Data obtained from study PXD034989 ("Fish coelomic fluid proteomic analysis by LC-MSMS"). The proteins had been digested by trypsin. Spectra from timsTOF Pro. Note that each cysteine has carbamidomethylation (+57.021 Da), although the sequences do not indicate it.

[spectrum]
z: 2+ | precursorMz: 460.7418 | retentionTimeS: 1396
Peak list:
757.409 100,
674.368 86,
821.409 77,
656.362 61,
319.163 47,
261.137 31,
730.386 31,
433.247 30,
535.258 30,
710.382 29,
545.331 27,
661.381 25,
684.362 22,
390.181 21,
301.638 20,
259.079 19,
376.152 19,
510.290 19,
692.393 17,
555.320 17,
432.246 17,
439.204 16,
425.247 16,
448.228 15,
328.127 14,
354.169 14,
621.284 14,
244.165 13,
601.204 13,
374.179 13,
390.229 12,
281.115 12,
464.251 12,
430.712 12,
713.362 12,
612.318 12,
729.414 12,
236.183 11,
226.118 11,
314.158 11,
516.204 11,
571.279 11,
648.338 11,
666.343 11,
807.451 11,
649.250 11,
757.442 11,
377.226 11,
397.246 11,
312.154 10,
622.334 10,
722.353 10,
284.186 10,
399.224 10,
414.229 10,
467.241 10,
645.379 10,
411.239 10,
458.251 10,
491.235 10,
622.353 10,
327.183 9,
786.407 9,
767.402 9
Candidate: VM(ox)ELLGDK
P(correct): 99%
Modifications: oxidation on M2
Mass error: +0.6 ppm
Cleavages seen: 5 of 7
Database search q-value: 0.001
Source protein: Apolipoprotein M (LOC106571128, A0A1S3M8M8)
Protein positions: 194-201
Neutral mass: 919.469 Da
Peak identities:
| m/z | ion |
|---|---|
| 312.15 | b3-CH4SO+ |
| 319.16 | y3+ |
| 376.15 | b3+ |
| 399.22 | internal LLGD |
| 432.25 | y4+ |
| 545.33 | y5+ |
| 656.36 | y6-H2O+ |
| 674.37 | y6+ |
| 757.41 | y7-CH4SO+ |
| 821.41 | y7+ |